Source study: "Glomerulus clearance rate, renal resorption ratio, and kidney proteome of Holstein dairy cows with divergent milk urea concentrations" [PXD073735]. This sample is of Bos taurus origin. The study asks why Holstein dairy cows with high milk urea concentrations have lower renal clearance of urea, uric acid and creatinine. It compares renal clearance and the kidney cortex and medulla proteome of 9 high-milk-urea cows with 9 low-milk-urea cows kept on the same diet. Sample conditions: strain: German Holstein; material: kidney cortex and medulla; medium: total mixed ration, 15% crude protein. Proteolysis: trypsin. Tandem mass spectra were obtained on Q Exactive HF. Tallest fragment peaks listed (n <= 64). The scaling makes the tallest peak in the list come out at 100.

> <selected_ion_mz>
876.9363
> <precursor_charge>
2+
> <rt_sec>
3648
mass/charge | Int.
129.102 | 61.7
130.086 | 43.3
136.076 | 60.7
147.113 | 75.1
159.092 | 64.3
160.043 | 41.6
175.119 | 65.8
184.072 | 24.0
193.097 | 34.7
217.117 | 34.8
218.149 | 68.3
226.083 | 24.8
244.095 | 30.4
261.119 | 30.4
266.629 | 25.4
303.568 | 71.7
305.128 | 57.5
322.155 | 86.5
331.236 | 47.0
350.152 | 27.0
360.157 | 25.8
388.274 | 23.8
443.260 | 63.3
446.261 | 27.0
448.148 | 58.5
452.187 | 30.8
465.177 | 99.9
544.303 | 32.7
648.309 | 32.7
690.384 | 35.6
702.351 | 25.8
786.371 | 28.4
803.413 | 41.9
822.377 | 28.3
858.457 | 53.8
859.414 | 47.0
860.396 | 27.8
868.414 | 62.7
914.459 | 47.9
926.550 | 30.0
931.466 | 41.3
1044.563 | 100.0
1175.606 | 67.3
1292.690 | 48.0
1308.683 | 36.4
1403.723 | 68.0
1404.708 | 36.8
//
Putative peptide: WYDLMIQNKDDLAK
Reliability: high, 99%
Competing matches: none in contention
Monoisotopic mass: 1751.8553 Da | Share of listed intensity explained: 53% | Protein: Succinate-semialdehyde dehydrogenase (ALDH5A1, A0AAA9TXM1) | Residues: 118-131 | Protein's organism: Bos taurus | Residues the ladder does not order: W1-Y2, N8-D10
Fragment annotation: y9 (1044.563) | b3 (465.177) | a2 (322.155) | y1 (147.113) | y2 (218.149) | y12 (1403.723) | y10 (1175.606) | immonium W (159.092) | prec-NH3++ (868.414) | y1-H2O (129.102) | immonium Y (136.076) | y8-NH3 (914.459) | y3 (331.236) | y1-NH3 (130.086) | y7 (803.413) | y8 (931.466) | b6 (822.377) | b2 (350.152) | y4 (446.261) | y12++ (702.351) | internal DLM (360.157)